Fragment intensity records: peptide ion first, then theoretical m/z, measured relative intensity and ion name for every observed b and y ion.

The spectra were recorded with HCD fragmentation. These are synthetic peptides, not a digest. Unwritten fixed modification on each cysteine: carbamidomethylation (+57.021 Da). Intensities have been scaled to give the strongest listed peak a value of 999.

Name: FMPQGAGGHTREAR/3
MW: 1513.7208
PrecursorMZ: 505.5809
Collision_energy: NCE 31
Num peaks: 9
175.12 20 y1
246.16 70 y2
279.12 40 b2
442.23 30 y8 2+
477.75 20 y9 2+
506.26 460 y10 2+
570.29 220 y11 2+
618.81 999 y12 2+
684.33 20 y13 2+

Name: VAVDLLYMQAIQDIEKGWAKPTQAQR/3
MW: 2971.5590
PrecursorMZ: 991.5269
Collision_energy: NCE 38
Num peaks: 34
171.11 539 b2
175.12 190 y1
270.18 70 b3
303.18 60 y2
374.21 90 y3
385.21 250 b4
414.74 10 y7 2+
498.29 110 b5
502.27 60 y4
543.30 30 y9 2+
571.81 20 y10 2+
603.32 40 y5
611.38 30 b6
635.85 50 y11 2+
700.37 999 y6
756.92 60 y13 2+
774.44 20 b7
814.43 30 y14 2+
828.47 260 y7
878.46 40 y15 2+
899.51 300 y8
935.00 30 y16 2+
1085.59 160 y9
1100.07 20 y19 2+
1142.61 529 y10
1181.60 30 y20 2+
1238.14 20 y21 2+
1270.70 230 y11
1399.74 200 y12
1401.73 30 y24 2+
1512.83 120 y13
1627.86 90 y14
1755.91 70 y15
1869.00 20 y16

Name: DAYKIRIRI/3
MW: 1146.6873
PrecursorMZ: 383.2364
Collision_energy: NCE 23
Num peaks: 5
187.07 74 b2
335.74 55 y5 2+
399.79 204 y6 2+
481.32 999 y7 2+
516.84 166 y8 2+

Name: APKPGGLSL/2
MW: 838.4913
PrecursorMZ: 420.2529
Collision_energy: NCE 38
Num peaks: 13
132.10 999 y1
169.10 200 b2
219.13 819 y2
297.19 889 b3
336.21 20 y7 2+
384.73 40 y8 2+
451.27 20 b5
508.29 280 b6
543.31 340 y6
621.37 280 b7
671.41 190 y7
708.40 80 b8
768.46 50 y8

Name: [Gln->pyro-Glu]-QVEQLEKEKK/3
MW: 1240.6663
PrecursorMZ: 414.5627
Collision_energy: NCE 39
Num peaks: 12
147.11 999 y1
211.11 440 b2
266.68 40 y4 2+
275.21 809 y2
331.20 60 y5 2+
340.15 130 b3
387.74 190 y6 2+
404.25 529 y3
516.29 130 y8 2+
532.35 589 y4
661.39 609 y5
774.47 360 y6

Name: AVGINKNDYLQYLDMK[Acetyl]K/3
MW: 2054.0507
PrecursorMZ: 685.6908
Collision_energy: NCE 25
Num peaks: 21
147.11 150 y1
171.11 340 b2
228.13 160 b3
317.22 60 y2
341.22 60 b4
448.26 50 y3
484.25 70 y7 2+
544.79 80 b10 2+
563.29 450 y4
608.82 160 b11 2+
676.37 699 y5
690.35 150 b12 2+
812.43 230 b8
839.43 999 y6
857.93 200 y13 2+
942.98 829 y15 2+
967.49 450 y7
975.49 579 b9
1080.58 70 y8
1088.57 400 b10
1216.63 140 b11

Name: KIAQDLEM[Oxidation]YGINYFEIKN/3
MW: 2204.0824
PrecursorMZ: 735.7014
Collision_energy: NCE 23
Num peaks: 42
133.06 320 y1
242.19 160 b2
261.16 999 y2
313.22 60 b3
374.24 340 y3
399.72 60 b7 2+
407.21 60 y6 2+
441.28 60 b4
464.23 220 y7 2+
473.24 370 b8 2+
503.28 250 y4
520.77 90 y8 2+
549.28 50 y9 2+
554.77 170 b9 2+
556.31 70 b5
583.28 649 b10 2+
630.82 170 y10 2+
639.82 300 b11 2+
650.35 529 y5
669.39 150 b6
696.85 360 b12 2+
704.33 190 y11 2+
768.86 50 y12 2+
778.38 599 b13 2+
798.44 320 b7
813.41 390 y6
851.91 120 b14 2+
882.91 40 y14 2+
916.43 619 b15 2+
927.46 939 y7
945.47 320 b8
946.94 30 y15 2+
972.97 440 b16 2+
982.46 30 y16 2+
1037.02 120 b17 2+
1040.54 230 y8
1097.56 300 y9
1108.53 170 b9
1165.56 390 b10
1260.63 130 y10
1278.64 140 b11
1392.68 30 b12

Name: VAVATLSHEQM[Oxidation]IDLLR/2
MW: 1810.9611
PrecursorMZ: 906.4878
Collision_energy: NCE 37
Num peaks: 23
171.11 999 b2
175.12 484 y1
270.18 546 b3
288.20 124 y2
341.22 175 b4
401.29 834 y3
442.27 82 b5
516.31 155 y4
585.80 144 y9 2+
629.32 62 y10 2+
629.40 93 y5
736.38 62 y12 2+
771.90 62 y13 2+
776.43 51 y6
779.44 41 b8
904.49 82 y7
908.48 62 b9
1033.53 155 y8
1036.54 62 b10
1170.59 113 y9
1257.63 155 y10
1370.71 93 y11
1471.76 62 y12

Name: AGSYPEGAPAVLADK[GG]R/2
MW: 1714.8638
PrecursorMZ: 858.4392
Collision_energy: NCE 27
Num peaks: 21
175.12 10 y1
216.10 60 b3
379.16 40 b4
417.26 140 y2
492.29 30 y8 2+
532.28 30 y3
603.32 90 y4
605.26 30 b6
662.28 20 b7
669.36 829 y12 2+
716.40 120 y5
733.32 130 b8
750.89 90 y13 2+
815.47 50 y6
886.51 30 y7
983.56 999 y8
1000.47 30 b11
1054.60 90 y9
1111.62 220 y10
1240.66 100 y11
1337.72 559 y12